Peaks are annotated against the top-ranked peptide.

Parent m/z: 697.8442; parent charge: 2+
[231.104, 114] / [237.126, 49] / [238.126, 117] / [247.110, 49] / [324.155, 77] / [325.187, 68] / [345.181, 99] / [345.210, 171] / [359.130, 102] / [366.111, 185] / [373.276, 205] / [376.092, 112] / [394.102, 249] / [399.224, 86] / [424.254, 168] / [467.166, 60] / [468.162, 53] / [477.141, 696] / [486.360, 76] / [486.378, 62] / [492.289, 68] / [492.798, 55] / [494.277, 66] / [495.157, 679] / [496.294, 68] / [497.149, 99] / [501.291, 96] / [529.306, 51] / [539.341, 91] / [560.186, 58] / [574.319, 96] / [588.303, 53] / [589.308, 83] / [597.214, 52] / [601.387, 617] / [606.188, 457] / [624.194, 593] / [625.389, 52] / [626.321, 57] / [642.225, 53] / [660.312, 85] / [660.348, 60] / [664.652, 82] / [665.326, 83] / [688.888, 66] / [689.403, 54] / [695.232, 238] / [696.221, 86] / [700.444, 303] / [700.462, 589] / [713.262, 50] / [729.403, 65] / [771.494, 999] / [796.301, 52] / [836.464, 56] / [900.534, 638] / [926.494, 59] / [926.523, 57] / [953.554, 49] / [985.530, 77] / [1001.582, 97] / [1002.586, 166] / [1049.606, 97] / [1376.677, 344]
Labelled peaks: 373.276 y3 +LLK; 486.360 y4 +I; 601.387 y5 +D; 700.462 y6 +V; 771.494 y7 +A; 900.534 y8 +E; 1001.582 y9 +T; 501.291 y9 2+; 394.102 b3 +C(+39.99)SY; 495.157 b4 +T; 624.194 b5 +E; 695.232 b6 +A; 492.289 y9-H2O 2+; 574.319 y10-NH3 2+; 376.092 b3-H2O; 477.141 b4-H2O; 606.188 b5-H2O; 366.111 a3; 399.224 internal AVDI
Best candidate: C(+39.99)SYTEAVDILLK
Confidence in the match: fair, 70%

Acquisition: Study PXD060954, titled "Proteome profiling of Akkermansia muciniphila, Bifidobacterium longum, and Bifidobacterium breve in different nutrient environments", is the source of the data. Species: Akkermansia muciniphila ATCC BAA-835. The sample: strain: ATCC BAA-835; treatment: monoculture; medium: BHI base medium; material: cell pellet; time: 24 h. The protein sample was treated with trypsin for digestion. Instrument of acquisition: timsTOF Pro.